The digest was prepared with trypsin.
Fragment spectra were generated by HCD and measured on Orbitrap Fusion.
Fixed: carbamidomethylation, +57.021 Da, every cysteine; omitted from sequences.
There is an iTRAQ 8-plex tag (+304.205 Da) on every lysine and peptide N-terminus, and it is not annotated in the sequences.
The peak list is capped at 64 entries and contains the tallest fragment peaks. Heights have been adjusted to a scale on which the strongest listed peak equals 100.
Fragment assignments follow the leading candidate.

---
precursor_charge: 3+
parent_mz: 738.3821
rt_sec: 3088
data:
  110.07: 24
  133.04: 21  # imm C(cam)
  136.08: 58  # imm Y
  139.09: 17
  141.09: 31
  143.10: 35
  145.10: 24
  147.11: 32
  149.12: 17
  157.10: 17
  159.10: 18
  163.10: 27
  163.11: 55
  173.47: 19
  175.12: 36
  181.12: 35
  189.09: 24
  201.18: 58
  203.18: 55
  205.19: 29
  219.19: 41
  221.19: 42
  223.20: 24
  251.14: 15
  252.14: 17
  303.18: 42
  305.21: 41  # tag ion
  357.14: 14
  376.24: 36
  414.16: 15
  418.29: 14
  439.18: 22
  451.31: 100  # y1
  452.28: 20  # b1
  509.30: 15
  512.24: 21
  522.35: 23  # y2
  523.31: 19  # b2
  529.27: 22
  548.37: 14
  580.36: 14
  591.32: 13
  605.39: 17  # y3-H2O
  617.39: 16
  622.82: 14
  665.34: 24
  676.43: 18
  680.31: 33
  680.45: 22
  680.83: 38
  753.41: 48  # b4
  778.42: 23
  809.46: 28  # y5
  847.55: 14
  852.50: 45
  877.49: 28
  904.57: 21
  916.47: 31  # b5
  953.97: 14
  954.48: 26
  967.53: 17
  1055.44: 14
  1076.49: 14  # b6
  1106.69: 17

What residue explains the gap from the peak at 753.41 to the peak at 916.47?
Peak-to-peak difference 163.06; matches tyrosine (Y), residue mass 163.06.

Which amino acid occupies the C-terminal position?
Lysine, written K.

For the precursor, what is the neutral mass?
Neutral mass: 2212.124 Da; formula: (m/z − 1.00728) × 3.

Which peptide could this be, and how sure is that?
FATEYCNTIEGTAK
Reliability: secure, 99%

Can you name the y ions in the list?
y1, y2 and y5.

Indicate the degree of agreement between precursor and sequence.
Error -2.3 ppm vs. calculated m/z 738.3838.

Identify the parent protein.
Dynamin-1-like protein (DNM1L, A0A8D1R4P0), residues 1034 to 1047 (not unique: other genes encoding it, 3).